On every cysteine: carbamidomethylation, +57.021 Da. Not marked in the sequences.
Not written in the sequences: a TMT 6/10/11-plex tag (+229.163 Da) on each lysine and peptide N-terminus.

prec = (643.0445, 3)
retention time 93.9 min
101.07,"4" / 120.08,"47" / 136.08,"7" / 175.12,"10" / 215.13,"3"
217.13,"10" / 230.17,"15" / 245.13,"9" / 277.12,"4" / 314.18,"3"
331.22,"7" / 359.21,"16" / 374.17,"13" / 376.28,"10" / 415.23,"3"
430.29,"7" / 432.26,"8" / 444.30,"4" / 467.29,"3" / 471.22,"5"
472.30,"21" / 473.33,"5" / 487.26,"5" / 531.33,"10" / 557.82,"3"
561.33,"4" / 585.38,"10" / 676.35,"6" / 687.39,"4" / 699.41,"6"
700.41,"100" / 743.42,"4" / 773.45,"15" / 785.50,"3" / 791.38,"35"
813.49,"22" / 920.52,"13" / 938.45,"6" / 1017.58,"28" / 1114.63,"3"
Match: ELIDLPPFEIVTGVR
ID confidence: confident
Alternative assignments: none found
Modified residues: only the fixed ones; Molecular formula: C87[13C]4H148N19[15N]O25; Mass error: +4.5 ppm; Bonds covered: 11 of 14; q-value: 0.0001; Protein: C->U-editing enzyme APOBEC-2 (Apobec2, Q9WV35); Residues: 32-46; Taxon: Mus musculus; Precursor neutral mass: 1926.112 Da
Interpreted peaks:
* 120.08 = Imm-F
* 175.12 = y1
* 217.13 = PF-CO internal
* 230.17 = intact tag
* 245.13 = PF internal
* 277.12 = FE internal
* 314.18 = y3-NH3
* 331.22 = a1
* 359.21 = b1
* 374.17 = PFE internal
* 415.23 = y4-NH3
* 432.26 = y4
* 444.30 = a2
* 471.22 = PPFE internal
* 472.30 = b2
* 487.26 = PFEI internal
* 531.33 = y5
* 557.82 = y10 2+
* 585.38 = b3
* 700.41 = b4
* 773.45 = y7
* 785.50 = a5
* 813.49 = b5
* 920.52 = y8
* 1017.58 = y9
* 1114.63 = y10

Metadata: Species sampled: Mus musculus. Experimental condition: material: skeletal muscle. Digestion of the proteins employed trypsin. Note that the instrument was Q Exactive HF.